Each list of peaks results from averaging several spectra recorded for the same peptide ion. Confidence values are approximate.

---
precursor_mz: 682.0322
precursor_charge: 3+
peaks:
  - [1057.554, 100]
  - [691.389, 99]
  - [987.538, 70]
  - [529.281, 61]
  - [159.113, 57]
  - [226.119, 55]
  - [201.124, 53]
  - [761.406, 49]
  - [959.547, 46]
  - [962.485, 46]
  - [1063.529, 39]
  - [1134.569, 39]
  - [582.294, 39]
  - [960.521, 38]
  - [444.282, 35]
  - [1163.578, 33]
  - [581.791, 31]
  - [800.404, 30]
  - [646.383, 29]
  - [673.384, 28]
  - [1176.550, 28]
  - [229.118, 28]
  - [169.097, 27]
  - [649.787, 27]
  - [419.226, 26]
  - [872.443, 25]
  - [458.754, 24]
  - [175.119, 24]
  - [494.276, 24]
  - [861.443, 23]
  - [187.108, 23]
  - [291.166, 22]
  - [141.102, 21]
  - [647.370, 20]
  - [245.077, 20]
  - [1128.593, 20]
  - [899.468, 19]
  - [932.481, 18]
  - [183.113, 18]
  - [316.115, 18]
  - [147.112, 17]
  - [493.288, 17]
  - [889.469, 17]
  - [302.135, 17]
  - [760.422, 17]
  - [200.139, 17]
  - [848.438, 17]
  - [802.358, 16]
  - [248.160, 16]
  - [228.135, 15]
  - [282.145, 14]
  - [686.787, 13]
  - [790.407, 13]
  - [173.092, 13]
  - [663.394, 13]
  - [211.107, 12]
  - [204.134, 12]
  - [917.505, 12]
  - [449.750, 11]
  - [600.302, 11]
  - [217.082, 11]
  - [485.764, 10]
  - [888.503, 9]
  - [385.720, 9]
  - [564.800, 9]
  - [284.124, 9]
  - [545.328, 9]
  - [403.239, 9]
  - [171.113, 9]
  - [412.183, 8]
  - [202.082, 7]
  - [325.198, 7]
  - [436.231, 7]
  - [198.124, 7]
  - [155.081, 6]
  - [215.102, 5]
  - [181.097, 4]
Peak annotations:
mz,ion
147.112,y1 +K
248.160,y2 +T
444.282,y4 +PV
545.328,y5 +T
646.383,y6 +T
761.406,y7 +N[Deamidated]
889.469,y8 +Q
1057.554,y10 +PA
529.281,y10^2
1128.593,y11 +A
564.800,y11^2
169.097,b2 +AP
325.198,b3 +R
493.288,b5 +PA
691.389,b7 +PT
458.754,b9^2 +PQ
987.538,b10 +A
494.276,b10^2
872.443,y8-17
436.231,y8-18^2
673.384,b7-18
385.720,b8-18^2
899.468,b9-17
449.750,b9-18^2
485.764,b10-17^2
141.102,a2
663.394,a7
959.547,a10
183.113,int VT-18
198.124,int PQ-28
201.124,int VT
217.082,int N[Deamidated]T
226.119,int PQ
412.183,int PAQN[Deamidated]
Possible sequences: {"APRPAPTPQAPAQN[Deamidated]TTPVTK": 0.99}
Modifications: deamidation on N14
Formula: C89H146N26O29
Calculated monoisotopic mass: 2043.0749 Da
Cleavages seen: 13 of 19
Protein: Septum site-determining protein MinC (minC, P18196)
Residues the ladder does not order: A1-P2, P4-A5, P6-T7, P8-Q9, P11-A12, P17-V18

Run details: The sample originates from Escherichia coli. The spectra were recorded with HCD fragmentation.